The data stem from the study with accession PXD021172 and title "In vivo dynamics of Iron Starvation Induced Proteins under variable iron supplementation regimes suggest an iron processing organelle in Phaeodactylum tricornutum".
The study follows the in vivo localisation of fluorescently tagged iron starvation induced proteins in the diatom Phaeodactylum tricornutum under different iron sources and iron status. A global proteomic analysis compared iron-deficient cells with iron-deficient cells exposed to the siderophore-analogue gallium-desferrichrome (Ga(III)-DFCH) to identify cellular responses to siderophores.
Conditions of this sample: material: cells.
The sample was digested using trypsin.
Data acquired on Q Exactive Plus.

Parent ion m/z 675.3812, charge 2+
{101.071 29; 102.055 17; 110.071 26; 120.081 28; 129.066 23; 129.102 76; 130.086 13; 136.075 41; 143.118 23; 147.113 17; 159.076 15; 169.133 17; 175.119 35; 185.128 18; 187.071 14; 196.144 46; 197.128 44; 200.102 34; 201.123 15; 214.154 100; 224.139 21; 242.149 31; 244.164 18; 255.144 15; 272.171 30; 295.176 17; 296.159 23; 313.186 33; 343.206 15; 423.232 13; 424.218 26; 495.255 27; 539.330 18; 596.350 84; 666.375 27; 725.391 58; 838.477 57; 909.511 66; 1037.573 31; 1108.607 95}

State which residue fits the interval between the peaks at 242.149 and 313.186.
The distance between the peaks is 71.037, which fits the residue mass of alanine (A), 71.037.

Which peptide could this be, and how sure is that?
QIAQALEGPVAPR
How sure: confident

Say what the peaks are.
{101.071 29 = a1; 102.055 17 = Imm-E; 110.071 26 = unassigned; 120.081 28 = unassigned; 129.066 23 = unassigned; 129.102 76 = unassigned; 130.086 13 = unassigned; 136.075 41 = unassigned; 143.118 23 = unassigned; 147.113 17 = unassigned; 159.076 15 = int EG-CO; 169.133 17 = int PV-CO; 175.119 35 = y1; 185.128 18 = int IA; 187.071 14 = int EG; 196.144 46 = unassigned; 197.128 44 = int PV; 200.102 34 = int AQ; 201.123 15 = unassigned; 214.154 100 = a2; 224.139 21 = b2-H2O; 242.149 31 = b2; 244.164 18 = unassigned; 255.144 15 = y2-NH3; 272.171 30 = y2; 295.176 17 = b3-H2O; 296.159 23 = b3-NH3; 313.186 33 = b3; 343.206 15 = y3; 423.232 13 = b4-H2O; 424.218 26 = b4-NH3; 495.255 27 = b5-NH3; 539.330 18 = y5; 596.350 84 = y6; 666.375 27 = precursor-H2O++; 725.391 58 = y7; 838.477 57 = y8; 909.511 66 = y9; 1037.573 31 = y10; 1108.607 95 = y11}